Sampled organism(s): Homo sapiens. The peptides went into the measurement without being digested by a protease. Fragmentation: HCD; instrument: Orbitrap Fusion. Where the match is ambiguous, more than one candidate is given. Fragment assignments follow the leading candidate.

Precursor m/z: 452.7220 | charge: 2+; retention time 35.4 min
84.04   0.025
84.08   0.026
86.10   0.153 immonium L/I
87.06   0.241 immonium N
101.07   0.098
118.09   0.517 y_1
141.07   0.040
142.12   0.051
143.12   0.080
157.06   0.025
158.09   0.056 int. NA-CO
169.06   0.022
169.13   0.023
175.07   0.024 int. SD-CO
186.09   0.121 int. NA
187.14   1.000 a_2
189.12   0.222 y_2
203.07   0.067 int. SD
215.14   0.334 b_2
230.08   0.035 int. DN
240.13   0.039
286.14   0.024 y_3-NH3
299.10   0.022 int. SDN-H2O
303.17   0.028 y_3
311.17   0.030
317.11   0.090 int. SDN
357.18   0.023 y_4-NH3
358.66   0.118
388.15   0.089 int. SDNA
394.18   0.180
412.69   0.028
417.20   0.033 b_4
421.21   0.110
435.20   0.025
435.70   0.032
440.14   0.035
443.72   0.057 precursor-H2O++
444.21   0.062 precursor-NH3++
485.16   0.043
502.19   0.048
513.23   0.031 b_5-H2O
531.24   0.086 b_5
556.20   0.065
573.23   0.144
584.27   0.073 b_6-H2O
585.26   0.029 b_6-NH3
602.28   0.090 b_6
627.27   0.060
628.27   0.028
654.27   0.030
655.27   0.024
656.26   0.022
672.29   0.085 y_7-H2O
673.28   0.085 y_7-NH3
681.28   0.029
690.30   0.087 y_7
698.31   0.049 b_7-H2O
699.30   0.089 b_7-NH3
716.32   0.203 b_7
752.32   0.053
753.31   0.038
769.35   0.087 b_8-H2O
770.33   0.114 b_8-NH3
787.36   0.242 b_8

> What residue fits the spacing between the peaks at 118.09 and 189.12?
The spacing comes out at 71.03. That corresponds to alanine (A), residue mass 71.04.

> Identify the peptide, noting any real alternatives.
1. TISDNANAV, probability 99%

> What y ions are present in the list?
y1, y2, y3 and y7.

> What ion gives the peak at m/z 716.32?
The signal at m/z 716.32 corresponds to b_7, namely the first 7 residues (TISDNAN), charge 1+.